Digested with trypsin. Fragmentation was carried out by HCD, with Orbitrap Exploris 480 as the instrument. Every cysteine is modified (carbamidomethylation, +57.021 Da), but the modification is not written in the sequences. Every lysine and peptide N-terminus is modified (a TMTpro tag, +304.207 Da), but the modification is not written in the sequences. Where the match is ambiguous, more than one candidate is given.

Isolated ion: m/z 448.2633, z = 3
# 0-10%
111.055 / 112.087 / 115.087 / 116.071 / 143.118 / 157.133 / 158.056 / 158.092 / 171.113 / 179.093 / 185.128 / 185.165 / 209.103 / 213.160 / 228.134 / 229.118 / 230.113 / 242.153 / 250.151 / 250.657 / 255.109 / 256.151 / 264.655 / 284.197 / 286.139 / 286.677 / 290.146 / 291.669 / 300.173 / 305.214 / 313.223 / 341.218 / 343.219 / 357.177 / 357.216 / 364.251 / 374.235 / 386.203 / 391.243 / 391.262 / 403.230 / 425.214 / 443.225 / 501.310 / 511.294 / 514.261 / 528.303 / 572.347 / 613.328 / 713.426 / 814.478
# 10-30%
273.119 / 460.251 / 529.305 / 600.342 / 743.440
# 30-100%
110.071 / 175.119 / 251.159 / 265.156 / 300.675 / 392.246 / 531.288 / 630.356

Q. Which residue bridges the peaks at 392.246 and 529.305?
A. For a gap of 137.059, the match is histidine (H), with residue mass 137.059.

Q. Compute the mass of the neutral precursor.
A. It is 1341.768 Da, since (m/z − 1.00728) × 3 gives that value.

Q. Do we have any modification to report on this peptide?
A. The answer is no.

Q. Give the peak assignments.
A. 265.156 b2^2, 110.071 imm(H), 300.675 b3^2, 392.246 b1, 630.356 y5, 529.305 b2, 743.440 y6, 600.342 b3, 814.478 y7, 256.151 b2-H2O^2, 357.216 b4^2, 501.310 a2, 364.251 a1, 157.133 internal-AI-CO, 511.294 b2-H2O, 305.214 intact tag, 572.347 a3, 185.128 internal-AI, 713.426 b4, 209.103 internal-HA, 291.669 b3-H2O^2

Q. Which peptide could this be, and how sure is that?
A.
  SHAIFTIHL [high]

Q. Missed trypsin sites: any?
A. No.

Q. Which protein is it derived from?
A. Kinesin-like protein KIF21B (Kif21b, Q9QXL1), residues 225 to 233.

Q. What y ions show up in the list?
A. y5, y6 and y7.